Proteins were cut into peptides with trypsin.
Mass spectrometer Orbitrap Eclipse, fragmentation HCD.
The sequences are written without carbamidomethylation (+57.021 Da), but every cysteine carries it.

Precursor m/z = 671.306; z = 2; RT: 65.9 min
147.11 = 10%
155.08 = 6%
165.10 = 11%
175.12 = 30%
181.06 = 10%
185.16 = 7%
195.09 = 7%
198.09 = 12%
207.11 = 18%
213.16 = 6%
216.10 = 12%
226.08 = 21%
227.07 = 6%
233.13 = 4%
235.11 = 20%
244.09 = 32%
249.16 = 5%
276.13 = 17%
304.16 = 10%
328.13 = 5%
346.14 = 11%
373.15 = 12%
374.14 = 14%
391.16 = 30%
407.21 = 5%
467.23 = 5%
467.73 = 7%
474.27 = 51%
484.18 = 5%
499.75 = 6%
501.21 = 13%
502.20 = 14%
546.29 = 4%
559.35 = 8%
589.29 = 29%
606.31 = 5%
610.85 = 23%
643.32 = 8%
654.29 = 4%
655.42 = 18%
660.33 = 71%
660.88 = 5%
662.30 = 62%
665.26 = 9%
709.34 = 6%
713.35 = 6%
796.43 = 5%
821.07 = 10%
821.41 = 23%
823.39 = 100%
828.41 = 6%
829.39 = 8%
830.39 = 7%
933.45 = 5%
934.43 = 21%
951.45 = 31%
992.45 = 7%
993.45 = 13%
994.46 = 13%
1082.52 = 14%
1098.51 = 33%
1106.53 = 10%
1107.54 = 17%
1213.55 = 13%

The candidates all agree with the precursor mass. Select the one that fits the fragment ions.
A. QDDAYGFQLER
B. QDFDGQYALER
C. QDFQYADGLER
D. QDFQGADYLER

The peptide is QDFQYADGLER (C). Matched fragment ions of the b and y series: 5 for A, 7 for B, 11 for C and 8 for D.

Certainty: firm
Fragment assignments:
| m/z | ion |
|---|---|
| 175.12 | y_1 |
| 207.11 | int. YA-CO |
| 216.10 | a_2 |
| 226.08 | b_2-H2O |
| 227.07 | b_2-NH3 |
| 235.11 | int. YA |
| 244.09 | b_2 |
| 276.13 | int. FQ |
| 304.16 | y_2 |
| 373.15 | b_3-H2O |
| 374.14 | b_3-NH3 |
| 391.16 | b_3 |
| 467.23 | y_8-H2O 2+ |
| 474.27 | y_4 |
| 501.21 | b_4-H2O |
| 502.20 | b_4-NH3 |
| 589.29 | y_5 |
| 660.33 | y_6 |
| 662.30 | precursor-H2O 2+ |
| 665.26 | b_5-NH3 |
| 823.39 | y_7 |
| 933.45 | y_8-H2O |
| 934.43 | y_8-NH3 |
| 951.45 | y_8 |
| 1098.51 | y_9 |
| 1213.55 | y_10 |